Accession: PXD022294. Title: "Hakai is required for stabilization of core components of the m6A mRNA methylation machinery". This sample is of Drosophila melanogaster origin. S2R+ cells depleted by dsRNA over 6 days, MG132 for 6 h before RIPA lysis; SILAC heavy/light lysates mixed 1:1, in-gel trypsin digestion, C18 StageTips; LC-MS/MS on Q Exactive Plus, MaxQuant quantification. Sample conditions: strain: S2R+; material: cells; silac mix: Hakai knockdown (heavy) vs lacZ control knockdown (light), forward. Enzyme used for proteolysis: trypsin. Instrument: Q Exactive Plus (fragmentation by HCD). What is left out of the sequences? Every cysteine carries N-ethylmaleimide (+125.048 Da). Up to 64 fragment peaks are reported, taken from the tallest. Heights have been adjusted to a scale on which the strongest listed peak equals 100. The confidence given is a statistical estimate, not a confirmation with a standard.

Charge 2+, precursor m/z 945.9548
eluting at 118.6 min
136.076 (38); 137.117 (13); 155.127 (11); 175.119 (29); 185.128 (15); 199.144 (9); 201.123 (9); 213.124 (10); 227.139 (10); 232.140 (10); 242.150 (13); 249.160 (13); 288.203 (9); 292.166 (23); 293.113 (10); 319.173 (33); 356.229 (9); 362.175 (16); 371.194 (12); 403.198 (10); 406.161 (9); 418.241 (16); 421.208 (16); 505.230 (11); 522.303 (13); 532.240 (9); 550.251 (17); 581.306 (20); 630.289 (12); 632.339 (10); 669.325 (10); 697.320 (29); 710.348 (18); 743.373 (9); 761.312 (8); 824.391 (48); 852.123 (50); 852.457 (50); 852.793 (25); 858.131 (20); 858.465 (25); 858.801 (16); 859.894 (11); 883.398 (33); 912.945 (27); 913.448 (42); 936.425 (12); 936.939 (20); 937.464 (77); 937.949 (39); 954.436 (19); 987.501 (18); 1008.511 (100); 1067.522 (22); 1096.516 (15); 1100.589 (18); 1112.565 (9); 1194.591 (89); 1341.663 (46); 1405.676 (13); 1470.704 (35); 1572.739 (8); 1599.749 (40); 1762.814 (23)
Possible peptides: {"KYEEFWALNEYVSGR": 0.99}
Modified residues: none
Formula: C88H123N21O26
Calculated mass: 1889.8948 Da
Precursor error: +0.1 ppm
Explained intensity: 54%
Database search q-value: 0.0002
Source protein: Glucose-6-phosphate 1-dehydrogenase (G6pd, P12646)
Precursor neutral mass: 1889.895 Da
Fragment assignments:
| m/z | ion |
|---|---|
| 175.119 | y1+ +R |
| 232.140 | y2+ +G |
| 319.173 | y3+ +S |
| 418.241 | y4+ +V |
| 581.306 | y5+ +Y |
| 710.348 | y6+ +E |
| 824.391 | y7+ +N |
| 1008.511 | y9+ +AL |
| 1194.591 | y10+ +W |
| 1341.663 | y11+ +F |
| 1470.704 | y12+ +E |
| 1599.749 | y13+ +E |
| 1762.814 | y14+ +Y |
| 292.166 | b2+ +KY |
| 421.208 | b3+ +E |
| 550.251 | b4+ +E |
| 697.320 | b5+ +F |
| 883.398 | b6+ +W |
| 954.436 | b7+ +A |
| 1067.522 | b8+ +L |
| 1572.739 | b12+ |
| 403.198 | b3-H2O+ |
| 532.240 | b4-H2O+ |
| 936.425 | b7-H2O+ |
| 669.325 | a5+ |
| 185.128 | int. AL |
| 293.113 | int. YE |
| 406.161 | int. EEF |
| 136.076 | Imm-Y |